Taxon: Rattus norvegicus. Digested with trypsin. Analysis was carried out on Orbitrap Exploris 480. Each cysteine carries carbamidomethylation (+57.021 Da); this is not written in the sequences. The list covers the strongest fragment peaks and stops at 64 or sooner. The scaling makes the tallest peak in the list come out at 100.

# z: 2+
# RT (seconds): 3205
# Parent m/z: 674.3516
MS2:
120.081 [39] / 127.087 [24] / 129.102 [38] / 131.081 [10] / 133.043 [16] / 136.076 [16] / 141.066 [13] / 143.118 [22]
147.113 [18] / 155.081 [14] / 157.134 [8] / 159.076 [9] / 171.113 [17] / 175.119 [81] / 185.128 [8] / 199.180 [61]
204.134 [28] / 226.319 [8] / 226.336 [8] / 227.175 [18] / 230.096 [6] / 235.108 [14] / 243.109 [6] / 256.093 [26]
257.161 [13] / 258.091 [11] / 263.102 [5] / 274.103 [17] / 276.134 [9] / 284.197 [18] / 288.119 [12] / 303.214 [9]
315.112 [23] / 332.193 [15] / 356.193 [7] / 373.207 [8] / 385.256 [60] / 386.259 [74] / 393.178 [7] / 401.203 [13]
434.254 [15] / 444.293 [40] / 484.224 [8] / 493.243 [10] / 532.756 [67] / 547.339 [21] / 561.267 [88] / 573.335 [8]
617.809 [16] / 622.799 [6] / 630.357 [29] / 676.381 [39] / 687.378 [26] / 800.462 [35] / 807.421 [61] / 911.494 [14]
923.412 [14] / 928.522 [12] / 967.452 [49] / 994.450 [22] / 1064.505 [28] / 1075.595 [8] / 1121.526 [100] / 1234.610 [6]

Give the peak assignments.
175.119 y1, 303.214 y2, 434.254 y3, 547.339 y4, 676.381 y5, 807.421 y6, 967.452 y7, 1064.505 y8, 532.756 y8^2, 1121.526 y9, 561.267 y9^2, 1234.610 y10, 617.809 y10^2, 227.175 b2, 284.197 b3, 199.180 a2, 127.087 internal GP-CO, 143.118 internal LG-CO, 155.081 internal GP, 171.113 internal LG, 230.096 internal PC-CO, 258.091 internal PC, 315.112 internal GPC, 133.043 imm C(cam)

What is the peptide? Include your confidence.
{"LLGPCMEIMKR": 0.99}

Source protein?
cAMP-dependent protein kinase type II-beta regulatory subunit (Prkar2b, P12369), residues 382 to 392.

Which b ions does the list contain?
b2 and b3.

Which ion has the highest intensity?
The peak at m/z 1121.526 is y9: the last 9 residues (GPCMEIMKR), charge 1+.

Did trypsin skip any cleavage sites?
n = 1; after K10.